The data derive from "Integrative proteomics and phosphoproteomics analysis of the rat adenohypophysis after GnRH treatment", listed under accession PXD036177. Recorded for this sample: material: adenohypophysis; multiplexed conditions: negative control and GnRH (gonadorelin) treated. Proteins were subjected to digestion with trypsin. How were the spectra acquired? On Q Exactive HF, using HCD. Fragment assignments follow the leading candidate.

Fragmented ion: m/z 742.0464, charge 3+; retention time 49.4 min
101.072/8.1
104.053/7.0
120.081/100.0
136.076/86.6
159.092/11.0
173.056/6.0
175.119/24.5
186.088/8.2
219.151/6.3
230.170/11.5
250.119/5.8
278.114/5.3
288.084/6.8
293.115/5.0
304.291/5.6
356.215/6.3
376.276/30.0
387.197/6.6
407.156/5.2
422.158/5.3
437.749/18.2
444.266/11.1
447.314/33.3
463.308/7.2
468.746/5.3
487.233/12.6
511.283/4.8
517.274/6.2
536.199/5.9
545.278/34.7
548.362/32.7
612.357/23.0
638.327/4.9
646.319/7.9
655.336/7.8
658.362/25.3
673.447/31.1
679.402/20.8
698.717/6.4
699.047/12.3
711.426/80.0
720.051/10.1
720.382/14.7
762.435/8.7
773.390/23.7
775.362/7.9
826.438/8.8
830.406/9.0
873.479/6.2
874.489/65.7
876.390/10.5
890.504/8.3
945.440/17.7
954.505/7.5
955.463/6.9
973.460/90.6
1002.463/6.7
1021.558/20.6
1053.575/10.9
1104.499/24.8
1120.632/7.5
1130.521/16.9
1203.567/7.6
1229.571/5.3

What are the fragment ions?
y1 +R 175.119
y4 +NID 517.274
y5 +E 646.319
y6 +E 775.362
y8 +PT 973.460
y8²⁺ 487.233
y9 +M 1104.499
y10 +V 1203.567
b2 +(+229.16)-DV 444.266
b4 +PA 612.357
b5 +V 711.426
b6 +Y 874.489
b7 +F 1021.558
b8 +V 1120.632
immonium M 104.053
immonium F 120.081
immonium Y 136.076
cleaved tag 230.170

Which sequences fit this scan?
  (+229.16)-DVPAVYFVMPTEENIDR [99%]

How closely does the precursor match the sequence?
The calculated m/z comes out at 742.0434, for an error of +4.0 ppm.